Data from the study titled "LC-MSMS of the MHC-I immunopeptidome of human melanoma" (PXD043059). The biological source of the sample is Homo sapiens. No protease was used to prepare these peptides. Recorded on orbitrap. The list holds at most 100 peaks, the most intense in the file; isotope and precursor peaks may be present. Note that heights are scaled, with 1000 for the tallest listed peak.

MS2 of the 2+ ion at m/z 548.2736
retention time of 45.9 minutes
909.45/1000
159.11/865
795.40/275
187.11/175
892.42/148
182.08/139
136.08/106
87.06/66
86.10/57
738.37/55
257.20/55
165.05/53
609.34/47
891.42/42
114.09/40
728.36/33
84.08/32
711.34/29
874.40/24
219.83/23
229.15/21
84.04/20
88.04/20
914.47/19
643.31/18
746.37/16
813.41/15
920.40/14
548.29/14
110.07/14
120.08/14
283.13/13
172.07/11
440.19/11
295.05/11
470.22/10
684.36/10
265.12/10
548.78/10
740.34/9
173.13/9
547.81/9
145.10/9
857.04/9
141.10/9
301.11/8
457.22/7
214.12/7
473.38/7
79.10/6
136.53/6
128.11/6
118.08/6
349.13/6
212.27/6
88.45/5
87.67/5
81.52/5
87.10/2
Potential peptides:
1. SVNGERLGTY | 99%
PTMs: none
Chemical formula: C46H74N14O17
Intensity explained: 84%
Bonds covered: 7 of 9
Peaks accounted for: 84.04 [imm. E-18] | 86.10 [imm. L/I] | 87.06 [imm. N] | 87.10 [imm. L/I+i] | 136.08 [imm. Y] | 159.11 [a2] | 172.07 [internal NG] | 182.08 [y1] | 187.11 [b2] | 214.12 [internal VN] | 265.12 [y2-18] | 283.13 [y2] | 301.11 [internal NGE] | 609.34 [y5] | 643.31 [b6] | 738.37 [y6] | 795.40 [y7] | 813.41 [b8] | 891.42 [y8-18] | 892.42 [y8-17] | 909.45 [y8] | 914.47 [b9]